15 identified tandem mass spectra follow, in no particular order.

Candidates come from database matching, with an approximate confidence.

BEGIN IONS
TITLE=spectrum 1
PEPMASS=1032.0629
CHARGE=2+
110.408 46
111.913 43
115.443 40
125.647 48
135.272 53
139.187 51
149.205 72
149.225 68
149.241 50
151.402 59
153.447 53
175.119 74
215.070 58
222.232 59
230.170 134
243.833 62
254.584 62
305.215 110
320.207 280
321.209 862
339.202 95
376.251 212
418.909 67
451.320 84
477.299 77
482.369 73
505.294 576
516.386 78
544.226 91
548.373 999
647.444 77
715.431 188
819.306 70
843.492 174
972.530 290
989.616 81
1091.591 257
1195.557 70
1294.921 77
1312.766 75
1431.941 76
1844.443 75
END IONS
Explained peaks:
305.215: cleaved tag
339.202: PIQ internal
376.251: b1
451.320: y1
477.299: a2
505.294: b2
544.226: PPTC[+45.9877]V internal
548.373: y2
647.444: y3
715.431: b4
843.492: b5
972.530: b6
1091.591: y7
Best hit: [+304.2071]-AEPIQEPPTC[+45.9877]VPK[+304.2071]
Match confidence: 90%
From protein: FH1/FH2 domain-containing protein 1 (Fhod1, Q6P9Q4); Protein's organism: Mus musculus; Measured neutral mass: 2062.111 Da

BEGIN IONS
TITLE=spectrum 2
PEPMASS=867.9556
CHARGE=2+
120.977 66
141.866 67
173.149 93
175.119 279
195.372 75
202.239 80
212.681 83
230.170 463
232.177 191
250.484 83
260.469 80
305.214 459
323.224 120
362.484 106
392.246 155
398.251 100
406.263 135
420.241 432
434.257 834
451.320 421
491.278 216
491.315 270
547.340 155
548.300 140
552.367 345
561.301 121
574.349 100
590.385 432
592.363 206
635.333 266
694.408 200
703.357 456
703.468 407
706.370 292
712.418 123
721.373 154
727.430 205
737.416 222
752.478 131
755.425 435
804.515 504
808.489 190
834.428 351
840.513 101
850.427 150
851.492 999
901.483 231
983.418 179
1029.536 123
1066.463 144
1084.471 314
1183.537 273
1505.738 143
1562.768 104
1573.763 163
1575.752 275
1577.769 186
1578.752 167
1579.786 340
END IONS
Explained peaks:
305.214: cleaved tag
392.246: a1
420.241: b1
451.320: y1
548.300: b2
552.367: y2
635.333: b3
706.370: b4
752.478: y4
834.428: b5
901.483: y5
983.418: b6
1029.536: y6
1066.463: b7-H2O
1084.471: b7
1183.537: b8
Best hit: [+304.2071]-DQSAQC[+45.9877]TVTK[+304.2071]
Match confidence: 90%
From protein: E3 ubiquitin-protein ligase HUWE1 (Huwe1, Q7TMY8); Protein's organism: Mus musculus; Measured neutral mass: 1733.897 Da

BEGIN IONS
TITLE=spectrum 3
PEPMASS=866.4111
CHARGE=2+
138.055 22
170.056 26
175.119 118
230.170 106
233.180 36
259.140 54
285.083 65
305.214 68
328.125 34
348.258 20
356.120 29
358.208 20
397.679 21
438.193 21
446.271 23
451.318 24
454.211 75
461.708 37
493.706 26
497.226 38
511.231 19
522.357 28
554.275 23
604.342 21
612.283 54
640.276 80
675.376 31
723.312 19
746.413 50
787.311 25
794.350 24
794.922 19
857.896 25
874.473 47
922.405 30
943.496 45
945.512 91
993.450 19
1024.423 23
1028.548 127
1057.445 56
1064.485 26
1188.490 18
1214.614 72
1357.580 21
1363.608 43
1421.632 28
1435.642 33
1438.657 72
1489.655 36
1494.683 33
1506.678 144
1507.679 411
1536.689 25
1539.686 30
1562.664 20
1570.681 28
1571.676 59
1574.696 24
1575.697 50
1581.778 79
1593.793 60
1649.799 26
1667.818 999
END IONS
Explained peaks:
175.119: y1
259.140: y2-NH3
305.214: cleaved tag
358.208: y3-NH3
446.271: y4
454.211: b1
511.231: b2
604.342: y6
612.283: a3
640.276: b3
675.376: y7
723.312: b4-CH4SO
746.413: y8
787.311: b4
794.350: b5-CH4SO
857.896: p-NH3^2
874.473: y9
922.405: b6-CH4SO
945.512: y10
993.450: b7-CH4SO
1028.548: y11-CH4SO
1057.445: b7
1064.485: b8-CH4SO
1214.614: y13-CH4SO
1357.580: b11
1438.657: b12-H2O
1539.686: b13-H2O
Best hit: [+304.2071]-C[+45.9877]GEM[+15.9949]AQAASAAVTR
Match confidence: 90%
From protein: Valine--tRNA ligase (Vars1, Q9Z1Q9); Protein's organism: Mus musculus; Measured neutral mass: 1730.808 Da

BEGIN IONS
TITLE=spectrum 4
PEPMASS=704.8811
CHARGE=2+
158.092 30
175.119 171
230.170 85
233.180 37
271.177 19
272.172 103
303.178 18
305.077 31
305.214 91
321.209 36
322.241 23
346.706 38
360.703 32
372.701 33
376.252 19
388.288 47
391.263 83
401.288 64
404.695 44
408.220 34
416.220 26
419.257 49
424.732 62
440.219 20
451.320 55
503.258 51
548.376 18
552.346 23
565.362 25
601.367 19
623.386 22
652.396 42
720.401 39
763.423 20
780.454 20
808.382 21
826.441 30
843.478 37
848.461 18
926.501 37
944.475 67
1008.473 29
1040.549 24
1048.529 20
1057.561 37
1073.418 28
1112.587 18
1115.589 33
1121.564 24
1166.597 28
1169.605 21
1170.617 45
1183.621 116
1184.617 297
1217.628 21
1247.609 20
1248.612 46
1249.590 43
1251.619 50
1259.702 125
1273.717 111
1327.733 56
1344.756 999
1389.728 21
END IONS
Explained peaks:
158.092: y1-NH3
175.119: y1
271.177: y2-NH3
305.214: cleaved tag
391.263: a1
401.288: y3
419.257: b1
601.367: y5
826.441: y7-NH3
843.478: y7
926.501: y8-CH4SO
944.475: b6-CH4SO
1008.473: b6
1057.561: b7-CH4SO
1121.564: b7
1217.628: b8-NH3
Best hit: [TMTpro]-NM[Oxidation]QNAEIIR
Match confidence: 99%
Elemental formula: C52[13C]7H102N16[15N]2O19S; Share of listed intensity explained: 20%; From protein: Cohesin subunit SA-1 (Stag1, Q9D3E6); Protein's organism: Mus musculus; Measured neutral mass: 1407.748 Da

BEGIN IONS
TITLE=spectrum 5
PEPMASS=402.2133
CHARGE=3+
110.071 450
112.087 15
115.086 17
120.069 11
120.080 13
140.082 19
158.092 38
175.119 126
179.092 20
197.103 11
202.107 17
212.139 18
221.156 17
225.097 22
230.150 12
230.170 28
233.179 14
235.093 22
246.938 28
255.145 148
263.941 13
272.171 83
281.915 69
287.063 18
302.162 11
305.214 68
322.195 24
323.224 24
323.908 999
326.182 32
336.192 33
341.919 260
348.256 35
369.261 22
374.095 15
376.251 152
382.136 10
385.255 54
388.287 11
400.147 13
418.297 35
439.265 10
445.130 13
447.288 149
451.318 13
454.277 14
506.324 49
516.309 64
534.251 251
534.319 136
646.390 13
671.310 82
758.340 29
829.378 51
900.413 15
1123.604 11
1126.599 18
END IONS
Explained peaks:
110.071: immonium H
112.087: immonium R-NH3
158.092: y1-NH3
175.119: y1
197.103: SH-CO internal
225.097: SH internal
255.145: y2-NH3
272.171: y2
287.063: HC[+45.9877] internal
305.214: cleaved tag
336.192: b4^2
348.256: a1
374.095: SHC[+45.9877] internal
376.251: b1
385.255: y3
400.147: HC[+45.9877]L internal
445.130: ASHC[+45.9877] internal
447.288: b2
506.324: a3
516.309: b3-H2O
534.251: y4
534.319: b3
671.310: y5
758.340: y6
829.378: y7
Best hit: [+304.2071]-AASHC[+45.9877]LPR
Match confidence: 90%
From protein: P2X purinoceptor 4 (P2rx4, Q9JJX6); Protein's organism: Mus musculus; Measured neutral mass: 1203.618 Da

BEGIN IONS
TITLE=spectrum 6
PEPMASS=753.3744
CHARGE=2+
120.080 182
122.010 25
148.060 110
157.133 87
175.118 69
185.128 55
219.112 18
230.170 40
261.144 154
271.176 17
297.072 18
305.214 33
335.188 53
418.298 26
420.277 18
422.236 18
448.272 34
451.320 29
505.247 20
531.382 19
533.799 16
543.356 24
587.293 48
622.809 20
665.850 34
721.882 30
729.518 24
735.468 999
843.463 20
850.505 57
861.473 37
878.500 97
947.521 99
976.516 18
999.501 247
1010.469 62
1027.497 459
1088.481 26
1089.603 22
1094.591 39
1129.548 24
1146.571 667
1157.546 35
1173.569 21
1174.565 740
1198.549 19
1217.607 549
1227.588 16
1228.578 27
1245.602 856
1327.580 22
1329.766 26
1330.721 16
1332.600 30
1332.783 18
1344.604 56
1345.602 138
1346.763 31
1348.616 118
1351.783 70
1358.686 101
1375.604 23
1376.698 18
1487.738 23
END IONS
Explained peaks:
120.080: immonium F
148.060: y1
157.133: AL-CO internal
185.128: AL internal
219.112: FA internal
261.144: y2
297.072: C[+45.9877]F internal
305.214: cleaved tag
505.247: b7-H2O^2
543.356: b2-NH3
850.505: a6
861.473: b6-NH3
878.500: b6
999.501: a7
1010.469: b7-NH3
1027.497: b7
1146.571: a8
1157.546: b8-NH3
1174.565: b8
1217.607: a9
1227.588: b9-H2O
1228.578: b9-NH3
1245.602: b9
1358.686: b10
Best hit: [+304.2071]-RVSSGSC[+45.9877]FALE
Match confidence: 90%
From protein: Mitochondrial carrier homolog 1 (Mtch1, Q791T5); Protein's organism: Mus musculus; Measured neutral mass: 1504.734 Da

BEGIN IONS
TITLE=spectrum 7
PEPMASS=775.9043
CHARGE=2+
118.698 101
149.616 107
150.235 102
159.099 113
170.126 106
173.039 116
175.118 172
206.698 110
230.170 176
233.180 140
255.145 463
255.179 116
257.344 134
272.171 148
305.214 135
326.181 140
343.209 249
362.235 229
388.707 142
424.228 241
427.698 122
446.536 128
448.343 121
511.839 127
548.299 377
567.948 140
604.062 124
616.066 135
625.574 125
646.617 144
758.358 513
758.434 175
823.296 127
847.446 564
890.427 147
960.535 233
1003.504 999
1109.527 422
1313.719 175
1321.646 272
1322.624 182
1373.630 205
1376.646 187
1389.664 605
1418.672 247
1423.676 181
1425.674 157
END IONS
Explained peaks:
175.118: y1
255.145: y2-NH3
272.171: y2
305.214: cleaved tag
326.181: y3-NH3
343.209: y3
362.235: b1
548.299: b3
847.446: b6
890.427: y8
960.535: b7
1003.504: y9
1109.527: b8
Best hit: [+304.2071]-GADIDALC[+45.9877]VAPR
Match confidence: 90%
Measured neutral mass: 1549.794 Da

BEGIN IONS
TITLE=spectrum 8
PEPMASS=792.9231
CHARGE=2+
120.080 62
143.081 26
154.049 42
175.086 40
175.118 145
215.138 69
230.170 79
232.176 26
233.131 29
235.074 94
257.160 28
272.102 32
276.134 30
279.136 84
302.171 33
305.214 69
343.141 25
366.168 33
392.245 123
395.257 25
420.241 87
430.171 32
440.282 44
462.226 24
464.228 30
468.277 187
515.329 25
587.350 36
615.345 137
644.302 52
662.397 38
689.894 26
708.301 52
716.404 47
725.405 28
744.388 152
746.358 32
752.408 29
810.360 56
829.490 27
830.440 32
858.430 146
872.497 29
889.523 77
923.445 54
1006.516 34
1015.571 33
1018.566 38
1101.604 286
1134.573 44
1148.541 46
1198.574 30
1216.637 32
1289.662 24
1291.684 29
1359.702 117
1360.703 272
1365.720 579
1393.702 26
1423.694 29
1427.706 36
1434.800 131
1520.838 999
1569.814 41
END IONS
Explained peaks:
120.080: immonium F
175.118: y1
257.160: y2-NH3
305.214: cleaved tag
392.245: a1
420.241: b1
515.329: y4
662.397: y5
746.358: b4-CH4SO
810.360: b4
872.497: y7-NH3
889.523: y7
923.445: b5
1006.516: b6-CH4SO
1018.566: y8
1101.604: y9-CH4SO
1134.573: b7-CH4SO
1198.574: b7
1393.702: b9-NH3
Best hit: [TMTpro]-DM[Oxidation]ENLFQLVR
Match confidence: 99%
Elemental formula: C63[13C]7H114N16[15N]2O21S; Share of listed intensity explained: 24%; From protein: ATP-dependent (S)-NAD(P)H-hydrate dehydratase (Naxd, Q9CZ42); Protein's organism: Mus musculus; Measured neutral mass: 1583.832 Da

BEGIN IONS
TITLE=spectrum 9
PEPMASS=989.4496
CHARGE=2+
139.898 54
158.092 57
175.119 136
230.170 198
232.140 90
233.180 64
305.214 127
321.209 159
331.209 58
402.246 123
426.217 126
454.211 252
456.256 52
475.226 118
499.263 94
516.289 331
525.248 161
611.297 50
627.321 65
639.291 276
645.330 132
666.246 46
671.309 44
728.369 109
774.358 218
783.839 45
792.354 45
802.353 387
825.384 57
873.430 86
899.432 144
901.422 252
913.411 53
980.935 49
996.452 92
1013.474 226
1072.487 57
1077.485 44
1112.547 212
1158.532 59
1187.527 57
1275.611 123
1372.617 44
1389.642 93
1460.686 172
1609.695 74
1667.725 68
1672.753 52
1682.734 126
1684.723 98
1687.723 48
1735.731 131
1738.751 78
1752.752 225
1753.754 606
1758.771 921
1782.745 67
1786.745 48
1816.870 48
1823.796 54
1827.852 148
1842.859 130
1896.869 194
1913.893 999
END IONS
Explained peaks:
158.092: y1-NH3
175.119: y1
232.140: y2
305.214: cleaved tag
331.209: y3
402.246: y4
426.217: a1
454.211: b1
499.263: y5-NH3
516.289: y5
525.248: b2
611.297: a3
627.321: y6-H2O
639.291: b3
645.330: y6
728.369: y7-CH4SO
774.358: y7-H2O
802.353: b4
873.430: a5
899.432: y9-CH4SO
901.422: b5
980.935: p-NH3^2
1013.474: y10-CH4SO
1072.487: b7
1112.547: y11-CH4SO
1158.532: y11-H2O
1275.611: y12-CH4SO
1389.642: y13-CH4SO
1460.686: y14-CH4SO
1786.745: b14-NH3
Best hit: [+304.2071]-C[+45.9877]ANYVNGNM[+15.9949]ENAVGR
Match confidence: 90%
From protein: Neprilysin (Mme, Q61391); Protein's organism: Mus musculus; Measured neutral mass: 1976.885 Da

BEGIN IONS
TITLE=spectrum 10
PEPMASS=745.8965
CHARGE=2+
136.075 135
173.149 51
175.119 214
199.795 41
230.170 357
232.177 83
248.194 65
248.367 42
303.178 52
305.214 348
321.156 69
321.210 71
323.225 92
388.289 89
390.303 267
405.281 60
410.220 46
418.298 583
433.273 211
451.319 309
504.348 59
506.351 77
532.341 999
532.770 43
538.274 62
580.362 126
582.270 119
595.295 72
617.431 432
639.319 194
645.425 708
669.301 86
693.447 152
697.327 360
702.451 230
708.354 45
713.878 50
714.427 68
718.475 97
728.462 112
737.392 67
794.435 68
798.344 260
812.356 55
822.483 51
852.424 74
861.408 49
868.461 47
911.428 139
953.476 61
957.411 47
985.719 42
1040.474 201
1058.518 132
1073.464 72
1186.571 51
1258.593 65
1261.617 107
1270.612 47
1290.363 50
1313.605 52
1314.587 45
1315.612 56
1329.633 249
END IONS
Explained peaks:
305.214: cleaved tag
405.281: a1
433.273: b1
451.319: y1
580.362: y2
582.270: b2
669.301: b3
693.447: y3
798.344: b4
822.483: y4
911.428: b5
1040.474: b6
1058.518: y6
Best hit: [+304.2071]-QC[+45.9877]SELEK[+304.2071]
Match confidence: 90%
From protein: Rootletin (Crocc, Q8CJ40); Protein's organism: Mus musculus; Measured neutral mass: 1489.778 Da

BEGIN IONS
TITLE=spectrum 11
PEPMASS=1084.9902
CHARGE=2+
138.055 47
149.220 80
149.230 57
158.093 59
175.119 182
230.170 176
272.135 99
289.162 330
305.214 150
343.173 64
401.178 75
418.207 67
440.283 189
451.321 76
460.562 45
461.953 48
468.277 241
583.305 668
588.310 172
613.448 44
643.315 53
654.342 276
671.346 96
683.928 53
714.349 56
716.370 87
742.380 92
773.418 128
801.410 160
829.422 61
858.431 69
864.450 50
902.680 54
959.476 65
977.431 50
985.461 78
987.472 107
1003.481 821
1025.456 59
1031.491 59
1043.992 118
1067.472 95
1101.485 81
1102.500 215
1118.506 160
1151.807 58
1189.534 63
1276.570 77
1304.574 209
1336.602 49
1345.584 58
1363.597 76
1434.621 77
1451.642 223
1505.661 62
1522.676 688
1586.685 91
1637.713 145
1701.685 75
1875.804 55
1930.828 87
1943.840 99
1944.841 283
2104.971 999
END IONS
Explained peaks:
158.093: y1-NH3
175.119: y1
272.135: y2-NH3
289.162: y2
305.214: cleaved tag
401.178: y3-NH3
418.207: y3
440.283: a1
468.277: b1
583.305: b2
588.310: y5
654.342: b3
671.346: y6-CH4SO
742.380: y7-CH4SO
773.418: a4
801.410: b4
858.431: b5
959.476: a6
987.472: b6
1003.481: y10-CH4SO
1067.472: y10
1102.500: b7
1118.506: y11-CH4SO
1189.534: b8
1276.570: b9
1304.574: y13-CH4SO
1345.584: b10-H2O
1363.597: b10
1451.642: y14-CH4SO
1522.676: y15-CH4SO
1586.685: y15
1637.713: y16-CH4SO
Best hit: [TMTpro]-YDAFGEDSSSAM[Oxidation]GIENR
Match confidence: 99%
Elemental formula: C84[13C]7H138N22[15N]2O35S; Share of listed intensity explained: 65%; From protein: Nucleolar protein 58 (Nop58, Q6DFW4); Protein's organism: Mus musculus; Measured neutral mass: 2167.966 Da

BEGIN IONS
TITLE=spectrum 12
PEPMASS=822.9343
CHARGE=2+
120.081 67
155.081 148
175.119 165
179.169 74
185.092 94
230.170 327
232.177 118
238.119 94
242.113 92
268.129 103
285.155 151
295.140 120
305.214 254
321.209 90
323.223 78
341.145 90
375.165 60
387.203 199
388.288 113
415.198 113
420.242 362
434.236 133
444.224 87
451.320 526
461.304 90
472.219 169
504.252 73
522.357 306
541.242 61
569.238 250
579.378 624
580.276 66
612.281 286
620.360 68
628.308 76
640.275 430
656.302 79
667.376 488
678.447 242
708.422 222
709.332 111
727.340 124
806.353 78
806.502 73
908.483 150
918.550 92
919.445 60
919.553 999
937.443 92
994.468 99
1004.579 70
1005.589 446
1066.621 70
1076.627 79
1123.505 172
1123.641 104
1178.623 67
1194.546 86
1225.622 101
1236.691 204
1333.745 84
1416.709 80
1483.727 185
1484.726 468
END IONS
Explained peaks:
305.214: cleaved tag
420.242: b1
451.320: y1
522.357: y2
541.242: a2
569.238: b2
612.281: a3
640.275: b3
708.422: y4
806.353: b5-H2O
937.443: b6
994.468: b7
1005.589: y7
1076.627: y8
1123.505: b8
1194.546: b9
1225.622: y9
Best hit: [+304.2071]-DC[+45.9877]APSLGEAK[+304.2071]
Match confidence: 90%
From protein: Nucleolar protein 1 (Nop2, E9QN31); Protein's organism: Mus musculus; Measured neutral mass: 1643.854 Da

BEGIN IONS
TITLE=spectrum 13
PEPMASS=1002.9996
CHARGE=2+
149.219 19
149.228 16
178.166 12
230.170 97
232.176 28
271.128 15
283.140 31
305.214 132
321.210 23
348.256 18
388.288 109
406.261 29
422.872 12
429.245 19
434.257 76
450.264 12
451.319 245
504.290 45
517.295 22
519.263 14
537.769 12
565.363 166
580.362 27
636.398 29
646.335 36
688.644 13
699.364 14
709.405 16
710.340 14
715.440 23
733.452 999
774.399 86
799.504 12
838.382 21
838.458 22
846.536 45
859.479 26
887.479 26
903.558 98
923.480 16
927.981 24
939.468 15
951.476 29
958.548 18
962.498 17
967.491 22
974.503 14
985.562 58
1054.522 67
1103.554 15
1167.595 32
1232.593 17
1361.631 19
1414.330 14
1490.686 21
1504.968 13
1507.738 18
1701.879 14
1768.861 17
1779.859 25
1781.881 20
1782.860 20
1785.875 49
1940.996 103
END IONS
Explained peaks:
305.214: cleaved tag
406.261: a1
434.257: b1
451.319: y1
517.295: b2-CH4SO
580.362: y2
646.335: b3-CH4SO
709.405: y3
710.340: b3
774.399: b4-CH4SO
887.479: b5-CH4SO
923.480: a5
951.476: b5
967.491: y5
1054.522: y6
1103.554: b7-CH4SO
1167.595: y7
1232.593: b8-CH4SO
1361.631: b9-CH4SO
1490.686: b10-CH4SO
1507.738: y10-CH4SO
Best hit: [TMTpro]-EM[Oxidation]EQISEEEEK[TMTpro]
Match confidence: 99%
Elemental formula: C71[13C]14H139N15[15N]4O33S; Share of listed intensity explained: 29%; From protein: Harmonin (Ush1c, Q9ES64); Protein's organism: Mus musculus; Measured neutral mass: 2003.985 Da

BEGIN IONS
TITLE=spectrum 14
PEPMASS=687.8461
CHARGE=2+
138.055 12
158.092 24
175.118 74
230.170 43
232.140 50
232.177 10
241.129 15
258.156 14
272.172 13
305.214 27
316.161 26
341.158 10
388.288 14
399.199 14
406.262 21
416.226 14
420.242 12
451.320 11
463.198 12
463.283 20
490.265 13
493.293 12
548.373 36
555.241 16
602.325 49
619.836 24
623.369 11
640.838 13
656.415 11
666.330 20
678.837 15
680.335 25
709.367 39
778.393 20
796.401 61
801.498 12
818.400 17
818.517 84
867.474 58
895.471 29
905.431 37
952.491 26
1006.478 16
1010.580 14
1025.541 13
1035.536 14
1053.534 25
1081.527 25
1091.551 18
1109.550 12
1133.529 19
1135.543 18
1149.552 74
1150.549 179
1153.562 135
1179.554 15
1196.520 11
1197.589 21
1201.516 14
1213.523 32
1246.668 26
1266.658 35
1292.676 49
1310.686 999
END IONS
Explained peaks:
158.092: y1-NH3
175.118: y1
258.156: y2-CH4SO
305.214: cleaved tag
406.262: b1
416.226: y4-CH4SO
463.198: y4-NH3
493.293: b2
602.325: y6-CH4SO
666.330: y6
678.837: p-H2O^2
709.367: b4
778.393: b5-H2O
796.401: b5
818.400: y8-CH4SO
867.474: a6
895.471: b6
905.431: y9-CH4SO
952.491: b7
1025.541: a8
1035.536: b8-H2O
1053.534: b8
Best hit: [TMTpro]-TSSESVGTM[Oxidation]R
Match confidence: 90%
Elemental formula: C48[13C]7H96N14[15N]2O22S; Share of listed intensity explained: 22%; From protein: Serine/threonine-protein kinase 3 (Stk3, Q9JI10); Protein's organism: Mus musculus; Measured neutral mass: 1373.678 Da

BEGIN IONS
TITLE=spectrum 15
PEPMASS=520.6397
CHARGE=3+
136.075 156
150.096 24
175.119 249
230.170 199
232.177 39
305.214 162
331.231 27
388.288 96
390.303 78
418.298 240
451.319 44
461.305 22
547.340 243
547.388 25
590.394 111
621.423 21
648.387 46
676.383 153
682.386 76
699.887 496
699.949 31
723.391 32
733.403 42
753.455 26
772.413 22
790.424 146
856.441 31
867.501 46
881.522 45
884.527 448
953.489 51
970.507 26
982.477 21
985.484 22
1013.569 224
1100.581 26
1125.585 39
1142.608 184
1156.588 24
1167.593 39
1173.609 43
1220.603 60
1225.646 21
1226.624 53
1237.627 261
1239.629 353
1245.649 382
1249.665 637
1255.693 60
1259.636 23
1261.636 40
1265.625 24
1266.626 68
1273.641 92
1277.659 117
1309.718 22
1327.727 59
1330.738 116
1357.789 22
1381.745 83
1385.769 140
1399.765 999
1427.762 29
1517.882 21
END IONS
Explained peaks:
136.075: immonium Y
175.119: y1
305.214: cleaved tag
390.303: a1
418.298: b1
547.340: b2
590.394: y2-NH3
648.387: a3
676.383: b3
733.403: b4
753.455: y3-NH3
772.413: b5-H2O
790.424: b5
867.501: y5-NH3
884.527: y5
953.489: b6
1013.569: y6
1125.585: y7-NH3
1142.608: y7
Best hit: [TMTpro]-IEEGGYK[TMTpro]R
Match confidence: 99%
Elemental formula: C57[13C]14H116N14[15N]4O20; Share of listed intensity explained: 34%; From protein: NAD-capped RNA hydrolase NUDT12 (Nudt12, Q9DCN1); Protein's organism: Mus musculus; Measured neutral mass: 1558.897 Da

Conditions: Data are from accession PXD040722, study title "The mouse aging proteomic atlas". The sample was prepared from Mus musculus. Cleavage enzyme: trypsin. Instrument | Orbitrap Fusion Lumos.